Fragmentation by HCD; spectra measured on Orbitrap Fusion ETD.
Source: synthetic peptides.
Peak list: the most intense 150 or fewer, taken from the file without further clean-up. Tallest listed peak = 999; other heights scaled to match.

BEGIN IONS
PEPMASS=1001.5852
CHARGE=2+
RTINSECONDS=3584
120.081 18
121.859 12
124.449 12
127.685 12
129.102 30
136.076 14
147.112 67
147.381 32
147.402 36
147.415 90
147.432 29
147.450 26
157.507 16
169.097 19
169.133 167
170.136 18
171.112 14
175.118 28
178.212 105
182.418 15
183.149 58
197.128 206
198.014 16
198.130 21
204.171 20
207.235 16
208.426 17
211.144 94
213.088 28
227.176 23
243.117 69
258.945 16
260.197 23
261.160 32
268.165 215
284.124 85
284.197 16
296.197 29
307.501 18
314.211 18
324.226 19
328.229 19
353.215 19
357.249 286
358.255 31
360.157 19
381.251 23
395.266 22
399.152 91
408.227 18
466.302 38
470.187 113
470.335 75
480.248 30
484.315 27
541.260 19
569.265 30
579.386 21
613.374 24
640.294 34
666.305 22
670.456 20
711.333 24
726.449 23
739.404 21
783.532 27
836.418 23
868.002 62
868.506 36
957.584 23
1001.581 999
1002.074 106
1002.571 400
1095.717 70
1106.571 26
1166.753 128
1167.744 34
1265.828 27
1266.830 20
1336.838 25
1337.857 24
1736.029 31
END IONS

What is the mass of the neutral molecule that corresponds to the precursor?
The m/z less the proton mass (1.00728), all multiplied by 2, is 2001.156 Da.

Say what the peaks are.
| m/z | ion |
|---|---|
| 1001.581 | parent(2+) |
| 357.249 | y3 |
| 268.165 | b3 |
| 197.128 | b2 |
| 169.133 | a2 |
| 1166.753 | y11 |
| 470.187 | internal-PDADA |
| 1002.074 | parent(2+) M+1 |
| 211.144 | internal-LP |
| 399.152 | internal-PDAD |
| 284.124 | internal-APD |
| 470.335 | y4 |
| 1095.717 | y10 |
| 147.112 | y1 |
| 868.002 | y17(2+) |
| 183.149 | internal-LP-CO |
| 868.506 | y17(2+) M+1 |
| 1167.744 | y11 M+1 |
| 358.255 | y3 M+1 |
| 569.265 | internal-PDADAV |
| 480.248 | b5 |
| 129.102 | y1-H2O |
| 296.197 | internal-ILS-H2O |
| 213.088 | internal-PD |
| 783.532 | y7 |
| 1265.828 | y12 |
| 1106.571 | b12 |
| 1336.838 | y13 |
| 1337.857 | y13 M+1 |
| 836.418 | b9 |
| 260.197 | y2 |
| 227.176 | internal-IL |
| 726.449 | y14(2+) |
| 666.305 | b7 |
| 198.130 | b2 M+1 |
| 670.456 | y6 |
| 1266.830 | y12 M+1 |
| 324.226 | internal-LLP |
| 169.097 | internal-AP |
| 170.136 | a2 M+1 |
| 314.211 | internal-ILS |
| 171.112 | internal-VA |

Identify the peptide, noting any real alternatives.
PVAPDADAVAAQILSLLPLK
Certainty: almost certain

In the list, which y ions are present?
y1, y2, y3, y4, y6, y7, y10, y11, y12, y13, y14 and y17.

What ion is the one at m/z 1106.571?
The peak at m/z 1106.571 is assigned to b12, which represents the first 12 residues (PVAPDADAVAAQ), charge 1+.